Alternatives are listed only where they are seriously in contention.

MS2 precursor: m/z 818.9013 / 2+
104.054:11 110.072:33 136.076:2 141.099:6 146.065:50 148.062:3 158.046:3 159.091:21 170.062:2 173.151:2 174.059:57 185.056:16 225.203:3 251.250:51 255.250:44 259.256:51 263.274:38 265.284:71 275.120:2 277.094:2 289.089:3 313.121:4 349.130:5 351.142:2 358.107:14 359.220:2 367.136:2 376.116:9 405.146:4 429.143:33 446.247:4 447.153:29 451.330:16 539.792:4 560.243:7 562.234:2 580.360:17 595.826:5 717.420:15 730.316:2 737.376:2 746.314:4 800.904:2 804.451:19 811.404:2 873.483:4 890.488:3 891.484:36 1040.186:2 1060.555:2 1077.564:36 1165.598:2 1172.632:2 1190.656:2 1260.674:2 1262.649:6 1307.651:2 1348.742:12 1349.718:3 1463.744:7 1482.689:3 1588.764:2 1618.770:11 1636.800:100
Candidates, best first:
  [+42.0106]-MDSALWSSHEK[+304.2071] (confidence 99%)
Modified residues: acetylation on the N-terminus and a TMTpro tag on K11 | Monoisotopic mass: 1635.7887 Da | Share of listed intensity explained: 57% | Bonds covered: 9 of 10 | Order not shown by the fragments: E10-K11
Ion assignments:
mz,ion
104.054,immonium M
110.072,immonium H
146.065,a1
159.091,immonium W
174.059,b1
289.089,b2
358.107,b3-H2O
376.116,b3
429.143,b4-H2O
446.247,y5²⁺
447.153,b4
560.243,b5
580.360,y2
595.826,y7²⁺
717.420,y3
746.314,b6
804.451,y4
873.483,y5-H2O
891.484,y5
1077.564,y6
1172.632,y7-H2O
1190.656,y7
1463.744,y10
1636.800,precursor

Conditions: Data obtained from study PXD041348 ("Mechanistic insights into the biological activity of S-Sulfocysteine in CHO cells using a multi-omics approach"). organism=Cricetulus griseus. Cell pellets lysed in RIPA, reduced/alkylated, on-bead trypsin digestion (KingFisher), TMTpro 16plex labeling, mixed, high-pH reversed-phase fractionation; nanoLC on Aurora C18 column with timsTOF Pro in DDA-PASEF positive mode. Conditions of this sample: run type: fraction series; strain: CHO-K1 GS; material: cells; extract: tryptic peptides, high pH reversed-phase fraction; fraction: fraction 2. The proteins were cleaved with trypsin. Measured on timsTOF Pro.